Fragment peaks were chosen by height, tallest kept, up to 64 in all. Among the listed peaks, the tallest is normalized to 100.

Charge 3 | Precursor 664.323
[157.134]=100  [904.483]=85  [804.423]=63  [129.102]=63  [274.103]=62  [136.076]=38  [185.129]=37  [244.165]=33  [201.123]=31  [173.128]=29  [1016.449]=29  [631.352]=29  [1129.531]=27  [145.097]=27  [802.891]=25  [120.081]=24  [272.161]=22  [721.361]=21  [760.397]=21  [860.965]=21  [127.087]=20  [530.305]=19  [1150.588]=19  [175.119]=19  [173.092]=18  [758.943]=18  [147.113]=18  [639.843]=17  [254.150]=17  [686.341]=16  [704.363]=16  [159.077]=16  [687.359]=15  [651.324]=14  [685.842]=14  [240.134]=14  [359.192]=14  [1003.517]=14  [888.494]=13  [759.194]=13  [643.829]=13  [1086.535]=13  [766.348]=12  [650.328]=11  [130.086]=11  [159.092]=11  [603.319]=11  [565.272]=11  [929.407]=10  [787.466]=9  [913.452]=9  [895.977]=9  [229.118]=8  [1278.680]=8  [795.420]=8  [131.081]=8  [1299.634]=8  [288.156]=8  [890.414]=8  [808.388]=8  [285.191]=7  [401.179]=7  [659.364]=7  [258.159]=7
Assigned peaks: 175.12 is y1, 651.32 is y5, 766.35 is y6, 929.41 is y7, 1016.45 is y8, 1129.53 is y9, 565.27 is y9++, 1299.63 is y11, 650.33 is y11++, 685.84 is y12++, 721.36 is y13++, 802.89 is y14++, 159.08 is b2, 274.10 is b3, 258.16 is y2-H2O, 131.08 is a2, 136.08 is immonium Y, 686.34 is y12++ 13C
Candidate peptides:
- TGDIYAAGILSYDKSC[Carbamidomethyl]TR	99%
Formula: C85H135N23O30S
Theoretical neutral mass: 1989.9466 Da
Share of listed intensity explained: 26%
Backbone bonds with an ion: 12 of 17
Protein: Haptoglobin (hp, A0A1Z1ED57)
Protein positions: 259-276
Precursor neutral mass: 1989.947 Da
Order taken from the database: T1-G2, G8-I9, K14-T17

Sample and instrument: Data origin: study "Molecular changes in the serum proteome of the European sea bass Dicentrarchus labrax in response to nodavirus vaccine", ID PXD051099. Origin (species): Dicentrarchus labrax. Experimental condition: material: blood serum. Proteolysis: trypsin. For these measurements the instrument was Orbitrap Exploris 480.